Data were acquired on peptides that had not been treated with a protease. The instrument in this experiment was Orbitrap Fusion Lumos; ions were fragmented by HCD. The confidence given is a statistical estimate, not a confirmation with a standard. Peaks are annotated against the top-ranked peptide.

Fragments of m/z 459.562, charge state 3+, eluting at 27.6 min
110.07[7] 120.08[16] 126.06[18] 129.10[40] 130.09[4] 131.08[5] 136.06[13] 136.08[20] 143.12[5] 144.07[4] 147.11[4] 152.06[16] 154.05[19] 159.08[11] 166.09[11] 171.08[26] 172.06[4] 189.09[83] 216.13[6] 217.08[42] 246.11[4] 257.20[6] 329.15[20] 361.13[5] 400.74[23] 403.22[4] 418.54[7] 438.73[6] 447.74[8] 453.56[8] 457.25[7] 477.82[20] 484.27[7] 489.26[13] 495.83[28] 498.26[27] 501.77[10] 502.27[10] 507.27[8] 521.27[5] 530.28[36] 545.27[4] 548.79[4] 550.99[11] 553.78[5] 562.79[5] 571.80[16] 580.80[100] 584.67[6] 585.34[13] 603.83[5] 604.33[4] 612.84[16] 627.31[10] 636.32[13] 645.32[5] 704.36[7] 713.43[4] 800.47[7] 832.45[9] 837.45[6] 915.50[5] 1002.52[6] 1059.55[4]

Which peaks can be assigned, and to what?
y1+ +F at 166.09, y2+ +Y at 329.15, y3+ +K at 457.25, y4+ +K at 585.34, y5+ +K at 713.43, y6+ +S at 800.47, y6++ at 400.74, y7+ +D at 915.50, y8+ +S at 1002.52, y8++ at 501.77, y9+ +G at 1059.55, y9++ at 530.28, y10++ +T at 580.80, y11++ +E at 645.32, b2+ +SE at 217.08, y9-H2O++ at 521.27, y10-H2O++ at 571.80, y11-H2O++ at 636.32, a2+ at 189.09, precursor-H2O+++ at 453.56, internal TG-CO at 131.08, internal TG at 159.08, internal SK at 216.13, internal TGS at 246.11, internal KK at 257.20, internal TGSD at 361.13, F immonium at 120.08, Y immonium at 136.08, y8++ 13C at 502.27

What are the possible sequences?
SETGSDSKKKYF
Estimated probability: 0.99

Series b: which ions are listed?
b2.